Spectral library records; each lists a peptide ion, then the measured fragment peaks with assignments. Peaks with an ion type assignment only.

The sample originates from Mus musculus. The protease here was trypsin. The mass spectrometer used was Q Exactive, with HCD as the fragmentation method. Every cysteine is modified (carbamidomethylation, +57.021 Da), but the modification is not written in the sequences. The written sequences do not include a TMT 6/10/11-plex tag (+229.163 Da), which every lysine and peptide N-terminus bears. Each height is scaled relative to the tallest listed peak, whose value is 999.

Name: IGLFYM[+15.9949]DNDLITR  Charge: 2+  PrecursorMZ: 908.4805
[230.170 999] = cleaved tag | [502.335 546] = y4 | [400.276 348] = b2
[315.259 291] = a1 | [175.119 274] = y1 | [876.481 273] = precursor-CH4SO 2+
[513.361 268] = b3 | [660.429 257] = b4 | [731.406 254] = y6
[343.254 224] = b1 | [485.365 194] = a3 | [259.140 162] = y2-NH3
[795.498 144] = a5 | [632.433 140] = a4 | [823.493 96] = b5
[1250.630 94] = b9-CH4SO | [1021.558 93] = b7-CH4SO | [120.081 90] = immonium F
[1410.712 83] = b10-H2O iso1 | [136.076 75] = immonium Y | [276.167 75] = y2
[1409.699 71] = b10-H2O | [158.092 63] = y1-NH3 | [1092.532 57] = y9-CH4SO
[1239.594 54] = y10-CH4SO | [929.468 50] = y8-CH4SO | [906.529 46] = b6-CH4SO
[846.430 41] = y7
How sure: secure

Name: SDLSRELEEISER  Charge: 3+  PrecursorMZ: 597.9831
[432.230 999] = b2 | [175.119 735] = y1 | [230.171 473] = cleaved tag
[681.358 469] = y11 2+ iso1 | [680.858 460] = y11 2+ | [644.833 297] = b9 2+
[504.278 230] = y4 | [158.093 175] = y1-NH3 | [633.318 162] = y5
[102.056 142] = immonium E | [545.315 140] = b3 | [857.437 127] = y7-H2O
[112.087 125] = immonium R-NH3 | [580.313 123] = b8 2+ | [762.365 122] = y6
[875.449 120] = y7 | [900.466 109] = b6-NH3 | [317.203 106] = b1
[1004.490 102] = y8 | [217.082 88] = internal SE | [391.195 88] = y3
[394.727 88] = b5 2+ | [771.417 69] = b5-NH3
How sure: secure

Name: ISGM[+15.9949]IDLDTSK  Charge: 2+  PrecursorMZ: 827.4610
[230.170 999] = cleaved tag | [795.962 226] = precursor-CH4SO 2+ iso1 | [564.356 203] = y3
[795.461 172] = precursor-CH4SO 2+ | [315.260 139] = a1 | [343.255 129] = b1
[376.276 129] = y1 | [798.456 110] = b6-CH4SO | [792.467 74] = y5
[1026.568 67] = b8-CH4SO | [487.308 59] = b3 | [570.345 58] = b4-CH4SO
[430.286 55] = b2 | [463.309 45] = y2 | [679.384 34] = y4
[1248.671 32] = y10-CH4SO iso1 | [1247.667 31] = y10-CH4SO
How sure: secure